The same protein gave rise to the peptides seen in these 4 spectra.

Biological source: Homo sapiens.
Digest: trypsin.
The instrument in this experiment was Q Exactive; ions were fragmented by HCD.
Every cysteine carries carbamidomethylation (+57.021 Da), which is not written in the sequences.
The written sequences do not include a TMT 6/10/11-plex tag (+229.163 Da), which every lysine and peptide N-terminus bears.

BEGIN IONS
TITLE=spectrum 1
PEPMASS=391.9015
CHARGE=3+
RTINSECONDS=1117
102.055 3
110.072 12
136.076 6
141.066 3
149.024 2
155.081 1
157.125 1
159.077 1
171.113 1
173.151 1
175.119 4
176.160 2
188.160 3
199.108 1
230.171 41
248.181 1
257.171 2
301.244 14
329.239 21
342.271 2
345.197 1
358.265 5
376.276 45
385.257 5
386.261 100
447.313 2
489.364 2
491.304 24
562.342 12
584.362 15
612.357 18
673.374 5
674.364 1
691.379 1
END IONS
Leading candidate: VGPEADK (firm, 99%)
Peak labels: imm E 102.055; int(GP) 155.081; intact tag 230.171; a1+ 301.244; b1+ 329.239; a2+ 358.265; y1+ 376.276; b2+ 386.261; y2+ 491.304; y3+ 562.342; a4+ 584.362; b4+ 612.357; y4-H2O+ 673.374; y4-NH3+ 674.364; y4+ 691.379

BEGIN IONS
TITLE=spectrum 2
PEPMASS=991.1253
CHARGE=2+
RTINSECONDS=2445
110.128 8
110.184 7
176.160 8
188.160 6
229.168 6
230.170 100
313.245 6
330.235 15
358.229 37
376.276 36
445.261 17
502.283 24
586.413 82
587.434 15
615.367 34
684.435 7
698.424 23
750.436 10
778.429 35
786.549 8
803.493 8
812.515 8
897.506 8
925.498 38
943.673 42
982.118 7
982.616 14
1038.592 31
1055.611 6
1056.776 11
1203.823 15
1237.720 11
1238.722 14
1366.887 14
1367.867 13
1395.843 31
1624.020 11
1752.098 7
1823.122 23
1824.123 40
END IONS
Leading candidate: QSGLYFIKPLK (firm, 99%)
Peak labels: intact tag 230.170; a1+ 330.235; b1+ 358.229; y1+ 376.276; b2+ 445.261; b3+ 502.283; y3+ 586.413; b4+ 615.367; b8++ 698.424; a5+ 750.436; b5+ 778.429; b10++ 803.493; y10++ 812.515; a6+ 897.506; b6+ 925.498; y4+ 943.673; p-H2O++ 982.118; p-NH3++ 982.616; b7+ 1038.592; y6+ 1203.823; y7+ 1366.887; b8+ 1395.843; y10+ 1624.020

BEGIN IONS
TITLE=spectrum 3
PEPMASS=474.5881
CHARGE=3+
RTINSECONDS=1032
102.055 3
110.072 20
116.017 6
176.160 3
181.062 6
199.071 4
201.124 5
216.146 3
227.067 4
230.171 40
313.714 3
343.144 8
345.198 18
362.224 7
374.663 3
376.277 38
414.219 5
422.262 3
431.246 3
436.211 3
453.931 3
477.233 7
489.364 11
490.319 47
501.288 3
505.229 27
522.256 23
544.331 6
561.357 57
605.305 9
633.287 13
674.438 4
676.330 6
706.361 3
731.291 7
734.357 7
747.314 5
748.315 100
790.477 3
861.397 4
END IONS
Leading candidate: DCQDIANK (firm, 99%)
Peak labels: intact tag 230.171; b1+ 345.198; y1+ 376.277; a2+ 477.233; y2+ 490.319; b2+ 505.229; y3-NH3+ 544.331; y3+ 561.357; b3+ 633.287; y4+ 674.438; b4-NH3+ 731.291; b4+ 748.315; b5+ 861.397

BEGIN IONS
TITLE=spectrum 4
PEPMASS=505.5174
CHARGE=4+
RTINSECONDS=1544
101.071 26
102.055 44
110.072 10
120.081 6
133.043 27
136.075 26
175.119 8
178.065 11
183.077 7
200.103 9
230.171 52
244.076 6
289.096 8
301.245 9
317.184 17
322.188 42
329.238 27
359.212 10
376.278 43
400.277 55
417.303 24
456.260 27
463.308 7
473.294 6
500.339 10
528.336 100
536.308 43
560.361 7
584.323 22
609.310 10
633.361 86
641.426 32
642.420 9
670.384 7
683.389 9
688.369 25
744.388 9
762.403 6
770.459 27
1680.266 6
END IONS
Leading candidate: VAQLEAQCQEPCK (firm, 99%)
Peak labels: imm Q 101.071; imm E 102.055; imm C(cam) 133.043; int(AQ) 200.103; intact tag 230.171; int(QC) 289.096; a1+ 301.245; y3++ 317.184; b1+ 329.238; y1+ 376.278; b2+ 400.277; a3+ 500.339; b3+ 528.336; y2+ 536.308; y3+ 633.361; b4+ 641.426; y4-H2O+ 744.388; y4+ 762.403; b5+ 770.459

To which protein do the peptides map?
Fibrinogen gamma chain (FGG, P02679).

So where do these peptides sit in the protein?
VAQLEAQCQEPCK (154-166), DCQDIANK (178-185), QSGLYFIKPLK (189-199), VGPEADK (293-299).

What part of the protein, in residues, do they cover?
Sequence coverage: 39/453 residues, 9%.